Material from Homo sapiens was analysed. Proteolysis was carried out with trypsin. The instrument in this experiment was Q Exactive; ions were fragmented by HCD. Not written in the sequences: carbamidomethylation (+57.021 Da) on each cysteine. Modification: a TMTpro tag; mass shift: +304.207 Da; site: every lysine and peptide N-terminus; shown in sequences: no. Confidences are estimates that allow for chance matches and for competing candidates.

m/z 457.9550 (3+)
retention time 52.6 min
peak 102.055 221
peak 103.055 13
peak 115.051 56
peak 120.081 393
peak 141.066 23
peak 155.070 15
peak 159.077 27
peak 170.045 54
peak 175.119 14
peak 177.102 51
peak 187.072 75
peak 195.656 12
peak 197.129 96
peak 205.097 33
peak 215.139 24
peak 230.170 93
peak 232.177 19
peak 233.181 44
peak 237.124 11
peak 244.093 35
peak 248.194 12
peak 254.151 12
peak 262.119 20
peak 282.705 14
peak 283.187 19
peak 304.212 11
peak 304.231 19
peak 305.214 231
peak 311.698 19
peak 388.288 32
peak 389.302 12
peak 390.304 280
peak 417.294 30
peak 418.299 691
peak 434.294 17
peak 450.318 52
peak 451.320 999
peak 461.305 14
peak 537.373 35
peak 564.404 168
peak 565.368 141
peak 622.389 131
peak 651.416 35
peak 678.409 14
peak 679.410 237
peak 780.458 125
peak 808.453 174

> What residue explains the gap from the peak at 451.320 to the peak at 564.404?
The two peaks differ by 113.084; this matches leucine or isoleucine (L/I), residue mass 113.084.

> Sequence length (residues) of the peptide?
A total of 7 residues.

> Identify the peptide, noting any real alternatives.
IFGGEIK (99%)

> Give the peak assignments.
  102.06 imm. E
  115.05 internal GG
  120.08 imm. F
  159.08 internal GE-CO
  177.10 internal FG-CO
  187.07 internal GE
  205.10 internal FG
  244.09 internal GGE
  262.12 internal FGG
  282.71 y2++
  305.21 tag ion
  390.30 a1
  418.30 b1
  434.29 y1-NH3
  451.32 y1
  537.37 a2
  564.40 y2
  565.37 b2
  622.39 b3
  651.42 a4
  679.41 b4
  780.46 a5
  808.45 b5

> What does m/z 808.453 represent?
The peak at m/z 808.453 is the ion b5, which here means the first 5 residues (IFGGE), charge 1+.

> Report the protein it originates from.
Protein disulfide-isomerase (P4HB, P07237), residues 248 to 254.

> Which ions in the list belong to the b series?
b1, b2, b3, b4 and b5.